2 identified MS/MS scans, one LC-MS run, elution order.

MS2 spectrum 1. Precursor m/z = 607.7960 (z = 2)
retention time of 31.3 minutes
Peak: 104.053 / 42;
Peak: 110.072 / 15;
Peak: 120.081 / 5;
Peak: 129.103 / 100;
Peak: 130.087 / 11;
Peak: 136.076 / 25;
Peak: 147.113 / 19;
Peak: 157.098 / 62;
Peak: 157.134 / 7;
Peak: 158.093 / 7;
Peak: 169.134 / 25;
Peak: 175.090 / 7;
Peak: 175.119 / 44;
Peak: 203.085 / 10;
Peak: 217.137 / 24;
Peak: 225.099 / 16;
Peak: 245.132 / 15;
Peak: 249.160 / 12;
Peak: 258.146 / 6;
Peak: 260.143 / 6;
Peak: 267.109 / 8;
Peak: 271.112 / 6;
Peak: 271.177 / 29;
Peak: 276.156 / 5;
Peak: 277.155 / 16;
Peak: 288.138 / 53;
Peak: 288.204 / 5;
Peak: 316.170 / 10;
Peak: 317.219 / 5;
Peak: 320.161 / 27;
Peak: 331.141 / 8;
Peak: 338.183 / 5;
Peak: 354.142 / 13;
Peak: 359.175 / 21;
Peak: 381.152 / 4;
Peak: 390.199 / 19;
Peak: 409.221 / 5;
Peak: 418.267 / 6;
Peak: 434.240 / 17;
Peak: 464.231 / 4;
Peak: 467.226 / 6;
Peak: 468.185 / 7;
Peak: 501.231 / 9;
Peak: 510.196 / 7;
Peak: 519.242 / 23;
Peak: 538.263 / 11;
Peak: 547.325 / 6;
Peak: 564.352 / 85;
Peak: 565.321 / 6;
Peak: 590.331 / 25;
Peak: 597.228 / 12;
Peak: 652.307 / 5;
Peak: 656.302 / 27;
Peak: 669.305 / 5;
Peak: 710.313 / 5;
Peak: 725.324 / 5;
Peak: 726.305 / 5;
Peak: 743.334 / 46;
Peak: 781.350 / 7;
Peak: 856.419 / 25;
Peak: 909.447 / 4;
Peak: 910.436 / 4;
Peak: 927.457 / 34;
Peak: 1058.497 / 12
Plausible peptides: {"(+43.01)-LMALSHENEK": "99%"}
Source protein: Optineurin (OPTN, Q96CV9)
Residues: 97-106
Annotated peaks:
| m/z | ion |
|---|---|
| 147.113 | y1 |
| 276.156 | y2 |
| 390.199 | y3 |
| 519.242 | y4 |
| 656.302 | y5 |
| 743.334 | y6 |
| 856.419 | y7 |
| 927.457 | y8 |
| 464.231 | y8^2 |
| 1058.497 | y9 |
| 157.098 | b1 |
| 288.138 | b2 |
| 359.175 | b3 |
| 130.087 | y1-NH3 |
| 258.146 | y2-H2O |
| 501.231 | y4-H2O |
| 725.324 | y6-H2O |
| 726.305 | y6-NH3 |
| 909.447 | y8-H2O |
| 910.436 | y8-NH3 |
| 129.103 | a1 |
| 260.143 | a2 |
| 175.090 | internal MA-CO |
| 203.085 | internal MA |
| 225.099 | internal SH |
| 267.109 | internal HE |
| 316.170 | internal MAL |
| 338.183 | internal LSH |
| 354.142 | internal SHE |
| 381.152 | internal HEN |
| 409.221 | internal ALSH |
| 467.226 | internal LSHE |
| 468.185 | internal SHEN |
| 510.196 | internal HENE |
| 104.053 | immonium M |
| 110.072 | immonium H |

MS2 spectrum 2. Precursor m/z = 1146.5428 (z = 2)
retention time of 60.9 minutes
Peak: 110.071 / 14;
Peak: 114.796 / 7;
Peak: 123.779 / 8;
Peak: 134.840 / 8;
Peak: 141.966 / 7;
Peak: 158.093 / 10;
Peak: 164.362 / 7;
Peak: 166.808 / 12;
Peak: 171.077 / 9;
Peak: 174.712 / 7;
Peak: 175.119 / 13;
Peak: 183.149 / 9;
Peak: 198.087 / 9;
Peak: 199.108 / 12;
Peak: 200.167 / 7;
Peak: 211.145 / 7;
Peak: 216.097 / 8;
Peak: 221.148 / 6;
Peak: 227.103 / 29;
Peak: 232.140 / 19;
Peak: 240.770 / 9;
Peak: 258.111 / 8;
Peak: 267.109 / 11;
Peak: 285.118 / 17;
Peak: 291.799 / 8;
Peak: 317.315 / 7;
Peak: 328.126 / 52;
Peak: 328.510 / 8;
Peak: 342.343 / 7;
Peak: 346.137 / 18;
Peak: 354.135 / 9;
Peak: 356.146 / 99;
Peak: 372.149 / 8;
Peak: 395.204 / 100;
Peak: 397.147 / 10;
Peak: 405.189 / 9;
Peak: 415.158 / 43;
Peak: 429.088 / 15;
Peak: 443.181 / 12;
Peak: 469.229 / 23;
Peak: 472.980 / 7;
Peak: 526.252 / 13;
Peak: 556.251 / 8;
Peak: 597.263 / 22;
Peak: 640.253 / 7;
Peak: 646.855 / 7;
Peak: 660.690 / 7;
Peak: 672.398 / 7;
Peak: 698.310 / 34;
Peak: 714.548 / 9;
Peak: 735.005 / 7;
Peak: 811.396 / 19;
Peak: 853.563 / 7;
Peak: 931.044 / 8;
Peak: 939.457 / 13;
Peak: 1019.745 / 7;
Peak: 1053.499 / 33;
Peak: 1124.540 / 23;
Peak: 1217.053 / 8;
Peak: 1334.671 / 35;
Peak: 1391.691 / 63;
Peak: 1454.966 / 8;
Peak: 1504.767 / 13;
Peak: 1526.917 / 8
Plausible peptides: {"(+43.01)-SNTSPEELGPLANQLTSDYGR": "99%"}
Source protein: Talin-1 (TLN1, Q9Y490)
Residues: 1875-1895
Annotated peaks:
| m/z | ion |
|---|---|
| 175.119 | y1 |
| 232.140 | y2 |
| 395.204 | y3 |
| 597.263 | y5 |
| 698.310 | y6 |
| 811.396 | y7 |
| 939.457 | y8 |
| 1053.499 | y9 |
| 1124.540 | y10 |
| 1334.671 | y12 |
| 1391.691 | y13 |
| 1504.767 | y14 |
| 346.137 | b3 |
| 158.093 | y1-NH3 |
| 328.126 | b3-H2O |
| 415.158 | b4-H2O |
| 183.149 | internal PL-CO |
| 198.087 | internal NT-H2O |
| 199.108 | internal PE-CO |
| 211.145 | internal PL |
| 216.097 | internal NT |
| 227.103 | internal PE |
| 356.146 | internal PEE |
| 443.181 | internal SPEE |
| 469.229 | internal PEEL |
| 526.252 | internal PEELG |

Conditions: This sample is of Homo sapiens origin. Recorded for this sample: clinical group: histologically normal; time: adult; material: CD4+ T cells; extract: basic reversed-phase peptide fractionation; method: basic reversed-phase fractionation, LTQ Orbitrap Velos; fraction: 04. Proteolysis was carried out with trypsin. The fragments were produced by HCD.